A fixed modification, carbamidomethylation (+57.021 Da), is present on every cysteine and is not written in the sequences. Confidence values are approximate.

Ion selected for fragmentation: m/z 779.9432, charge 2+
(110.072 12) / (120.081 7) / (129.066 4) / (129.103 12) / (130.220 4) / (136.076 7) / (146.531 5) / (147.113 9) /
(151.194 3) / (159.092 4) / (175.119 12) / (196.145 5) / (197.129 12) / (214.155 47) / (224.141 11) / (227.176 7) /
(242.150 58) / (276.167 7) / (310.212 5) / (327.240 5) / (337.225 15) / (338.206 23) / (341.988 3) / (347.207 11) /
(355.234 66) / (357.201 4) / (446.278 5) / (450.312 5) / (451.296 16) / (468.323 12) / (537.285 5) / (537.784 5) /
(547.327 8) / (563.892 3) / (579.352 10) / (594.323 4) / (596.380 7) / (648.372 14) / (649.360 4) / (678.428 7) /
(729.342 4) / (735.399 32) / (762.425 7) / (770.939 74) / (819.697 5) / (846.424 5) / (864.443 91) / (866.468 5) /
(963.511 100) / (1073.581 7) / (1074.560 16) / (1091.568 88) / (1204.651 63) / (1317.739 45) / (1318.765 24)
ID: QLLLQVESTTVATR
Confidence in the match: 0.99
Also possible: none in contention
PTMs: none
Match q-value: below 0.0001
Protein match: Ribosomal oxygenase 2 (RIOX2, Q8IUF8)
Position in protein: 293-306
Measured neutral mass: 1557.872 Da
Identified fragments:
(110.072 12) <?> / (120.081 7) <?> / (129.066 4) <?> / (129.103 12) <?> / (130.220 4) <?> / (136.076 7) <?> / (146.531 5) <?> / (147.113 9) <?> /
(151.194 3) <?> / (159.092 4) <?> / (175.119 12) <y1> / (196.145 5) <?> / (197.129 12) <?> / (214.155 47) <a2> / (224.141 11) <b2-H2O> / (227.176 7) <internal-LL> /
(242.150 58) <b2> / (276.167 7) <y2> / (310.212 5) <?> / (327.240 5) <a3> / (337.225 15) <b3-H2O> / (338.206 23) <b3-NH3> / (341.988 3) <?> / (347.207 11) <y3> /
(355.234 66) <b3> / (357.201 4) <?> / (446.278 5) <y4> / (450.312 5) <b4-H2O> / (451.296 16) <b4-NH3> / (468.323 12) <b4> / (537.285 5) <y10-H2O 2+> / (537.784 5) <y10-H2O 2+ iso1> /
(547.327 8) <y5> / (563.892 3) <?> / (579.352 10) <b5-NH3> / (594.323 4) <y11-NH3 2+> / (596.380 7) <b5> / (648.372 14) <y6> / (649.360 4) <?> / (678.428 7) <b6-NH3> /
(729.342 4) <?> / (735.399 32) <y7> / (762.425 7) <?> / (770.939 74) <parent-H2O 2+> / (819.697 5) <?> / (846.424 5) <y8-H2O> / (864.443 91) <y8> / (866.468 5) <?> /
(963.511 100) <y9> / (1073.581 7) <?> / (1074.560 16) <?> / (1091.568 88) <y10> / (1204.651 63) <y11> / (1317.739 45) <y12> / (1318.765 24) <?>

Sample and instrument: The biological source of the sample is Homo sapiens. Recorded for this sample: material: cell lysate affinity pull-down. Protein cleavage by trypsin. The instrument was Q Exactive Plus, and the fragmentation method was HCD.